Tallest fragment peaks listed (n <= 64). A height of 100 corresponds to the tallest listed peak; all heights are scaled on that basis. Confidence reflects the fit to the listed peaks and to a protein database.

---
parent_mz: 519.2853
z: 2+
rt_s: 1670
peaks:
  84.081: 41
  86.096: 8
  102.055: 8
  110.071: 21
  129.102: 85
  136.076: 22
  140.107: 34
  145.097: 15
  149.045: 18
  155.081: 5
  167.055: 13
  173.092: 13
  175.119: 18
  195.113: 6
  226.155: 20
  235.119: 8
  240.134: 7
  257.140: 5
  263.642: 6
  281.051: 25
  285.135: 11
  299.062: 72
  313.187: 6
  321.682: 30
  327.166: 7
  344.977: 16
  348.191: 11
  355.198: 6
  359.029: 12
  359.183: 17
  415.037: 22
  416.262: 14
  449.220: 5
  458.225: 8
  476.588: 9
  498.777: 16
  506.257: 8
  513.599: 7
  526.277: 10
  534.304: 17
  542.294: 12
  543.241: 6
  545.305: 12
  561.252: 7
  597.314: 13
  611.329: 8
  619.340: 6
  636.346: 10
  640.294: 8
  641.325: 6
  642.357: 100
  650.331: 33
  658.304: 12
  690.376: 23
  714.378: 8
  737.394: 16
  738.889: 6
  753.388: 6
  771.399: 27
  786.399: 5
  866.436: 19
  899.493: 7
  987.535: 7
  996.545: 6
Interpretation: YK[Propionyl]AIASNSK (40%)
Measured neutral mass: 1036.556 Da
Labelled peaks: 129.102 -> y1-18, 84.081 -> Imm-K-17, 690.376 -> b6, 136.076 -> Imm-Y, 348.191 -> b2, 86.096 -> Imm-L/I, 506.257 -> y5, 619.340 -> y6, 786.399 -> b7-18

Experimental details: The study's record names Escherichia coli and Homo sapiens. Conditions of this sample: strain: A549; material: cells; treatment: 4% formaldehyde fixation; dose: 1 mM labeling reagent; time: 30 min labeling; medium: Ham's F-12K with 10% FBS. Digestion was done with trypsin. Note that the data were acquired on Orbitrap Eclipse with HCD fragmentation.